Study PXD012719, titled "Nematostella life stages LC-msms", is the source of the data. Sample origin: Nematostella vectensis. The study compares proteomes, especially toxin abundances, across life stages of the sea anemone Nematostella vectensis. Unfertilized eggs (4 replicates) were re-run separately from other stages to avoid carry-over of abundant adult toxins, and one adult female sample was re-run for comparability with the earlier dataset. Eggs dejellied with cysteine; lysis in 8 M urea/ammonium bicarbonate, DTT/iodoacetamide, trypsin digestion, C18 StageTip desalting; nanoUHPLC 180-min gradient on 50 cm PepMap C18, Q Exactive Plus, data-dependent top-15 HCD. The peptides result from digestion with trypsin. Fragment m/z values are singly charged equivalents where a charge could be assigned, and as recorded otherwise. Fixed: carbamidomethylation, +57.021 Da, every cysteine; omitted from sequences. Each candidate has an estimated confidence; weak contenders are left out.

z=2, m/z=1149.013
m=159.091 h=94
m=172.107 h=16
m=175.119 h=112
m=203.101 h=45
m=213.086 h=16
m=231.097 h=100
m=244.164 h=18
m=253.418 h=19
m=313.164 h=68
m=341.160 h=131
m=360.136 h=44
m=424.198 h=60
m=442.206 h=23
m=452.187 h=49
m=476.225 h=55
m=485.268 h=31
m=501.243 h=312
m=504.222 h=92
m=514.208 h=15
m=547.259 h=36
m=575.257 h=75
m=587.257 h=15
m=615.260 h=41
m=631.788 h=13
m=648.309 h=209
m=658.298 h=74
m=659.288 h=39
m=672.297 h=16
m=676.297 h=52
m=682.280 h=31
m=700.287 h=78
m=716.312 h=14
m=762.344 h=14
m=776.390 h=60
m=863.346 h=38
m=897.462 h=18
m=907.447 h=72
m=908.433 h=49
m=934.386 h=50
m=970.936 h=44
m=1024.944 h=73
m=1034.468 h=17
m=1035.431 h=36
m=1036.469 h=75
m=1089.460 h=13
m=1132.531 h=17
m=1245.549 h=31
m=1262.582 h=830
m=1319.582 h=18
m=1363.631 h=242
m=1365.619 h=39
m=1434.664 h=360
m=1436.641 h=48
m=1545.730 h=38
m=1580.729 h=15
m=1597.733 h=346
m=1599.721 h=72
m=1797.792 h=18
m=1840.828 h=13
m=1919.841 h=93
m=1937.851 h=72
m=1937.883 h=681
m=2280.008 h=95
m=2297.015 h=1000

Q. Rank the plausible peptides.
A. TEEPGWYATPEEMKFPNDR (0.99)

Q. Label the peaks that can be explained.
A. 175.119 -> y1, 501.243 -> y4, 648.309 -> y5, 776.390 -> y6, 907.447 -> y7, 1036.469 -> y8, 1262.582 -> y10, 631.788 -> y10^2, 1363.631 -> y11, 1434.664 -> y12, 1597.733 -> y13, 1840.828 -> y15, 1937.883 -> y16, 231.097 -> b2, 360.136 -> b3, 514.208 -> b5, 700.287 -> b6, 863.346 -> b7, 934.386 -> b8, 1035.431 -> b9, 1245.549 -> y10-NH3, 1580.729 -> y13-NH3, 1919.841 -> y16-H2O, 1024.944 -> y17-H2O^2, 213.086 -> b2-H2O, 682.280 -> b6-H2O, 203.101 -> a2, 672.297 -> a6, 2297.015 -> parent, 341.160 -> internal PGW, 504.222 -> internal PGWY, 575.257 -> internal PGWYA, 762.344 -> internal PEEMKF, 159.091 -> Imm-W

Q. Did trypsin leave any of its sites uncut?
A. It contains 1, located after K14.

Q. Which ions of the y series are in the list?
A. y1, y4, y5, y6, y7, y8, y10, y11, y12, y13, y15 and y16.